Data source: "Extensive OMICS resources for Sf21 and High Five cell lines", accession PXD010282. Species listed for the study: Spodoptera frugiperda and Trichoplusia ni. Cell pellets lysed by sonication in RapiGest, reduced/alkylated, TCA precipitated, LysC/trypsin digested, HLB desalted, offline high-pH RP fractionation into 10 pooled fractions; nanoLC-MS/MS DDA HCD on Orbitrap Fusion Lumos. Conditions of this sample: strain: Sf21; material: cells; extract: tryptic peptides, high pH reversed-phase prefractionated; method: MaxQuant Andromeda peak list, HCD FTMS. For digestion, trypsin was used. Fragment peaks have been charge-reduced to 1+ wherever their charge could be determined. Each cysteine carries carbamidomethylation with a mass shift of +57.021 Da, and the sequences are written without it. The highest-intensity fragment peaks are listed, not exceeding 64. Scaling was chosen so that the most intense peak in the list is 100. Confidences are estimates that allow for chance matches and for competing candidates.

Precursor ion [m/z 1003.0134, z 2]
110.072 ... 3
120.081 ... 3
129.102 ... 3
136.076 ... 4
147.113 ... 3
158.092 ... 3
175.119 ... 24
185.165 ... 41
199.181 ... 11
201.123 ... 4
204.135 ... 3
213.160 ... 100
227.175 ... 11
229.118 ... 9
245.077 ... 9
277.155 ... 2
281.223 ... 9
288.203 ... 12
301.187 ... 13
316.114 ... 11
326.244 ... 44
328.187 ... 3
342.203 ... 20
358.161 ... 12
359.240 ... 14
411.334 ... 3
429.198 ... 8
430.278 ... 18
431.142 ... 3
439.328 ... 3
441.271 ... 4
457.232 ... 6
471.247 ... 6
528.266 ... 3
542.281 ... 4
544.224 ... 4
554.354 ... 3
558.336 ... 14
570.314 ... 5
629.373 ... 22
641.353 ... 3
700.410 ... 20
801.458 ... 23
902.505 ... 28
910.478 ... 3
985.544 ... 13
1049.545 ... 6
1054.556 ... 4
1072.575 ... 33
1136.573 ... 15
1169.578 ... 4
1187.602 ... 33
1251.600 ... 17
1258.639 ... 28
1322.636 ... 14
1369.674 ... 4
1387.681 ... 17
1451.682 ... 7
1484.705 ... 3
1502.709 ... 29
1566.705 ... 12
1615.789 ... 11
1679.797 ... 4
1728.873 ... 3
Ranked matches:
1. LVILDEADSM[Oxidation]TTAAQAALR - confident, 99%
Formula: C84H145N23O31S; Theoretical neutral mass: 2004.0198 Da; Error: -3.7 ppm; Explained intensity: 89%; Neutral mass: 2004.012 Da
Ions assigned:
| m/z | ion |
|---|---|
| 175.12 | y1 |
| 288.20 | y2 |
| 359.24 | y3 |
| 430.28 | y4 |
| 558.34 | y5 |
| 629.37 | y6 |
| 700.41 | y7 |
| 801.46 | y8 |
| 902.51 | y9 |
| 1049.55 | y10 |
| 1136.57 | y11 |
| 1251.60 | y12 |
| 1322.64 | y13 |
| 1451.68 | y14 |
| 1566.71 | y15 |
| 1679.80 | y16 |
| 213.16 | b2 |
| 326.24 | b3 |
| 439.33 | b4 |
| 554.35 | b5 |
| 158.09 | y1-NH3 |
| 985.54 | y10-CH4SO |
| 1072.58 | y11-CH4SO |
| 1187.60 | y12-CH4SO |
| 1258.64 | y13-CH4SO |
| 1387.68 | y14-CH4SO |
| 1502.71 | y15-CH4SO |
| 1615.79 | y16-CH4SO |
| 1728.87 | y17-CH4SO |
| 185.17 | a2 |
| 411.33 | a4 |
| 199.18 | int IL-CO |
| 201.12 | int LD-CO |
| 227.18 | int IL |
| 229.12 | int LD |
| 245.08 | int DE |
| 316.11 | int DEA |
| 342.20 | int ILD |
| 358.16 | int LDE |
| 429.20 | int LDEA |
| 431.14 | int DEAD |
| 441.27 | int VILD |
| 471.25 | int ILDE |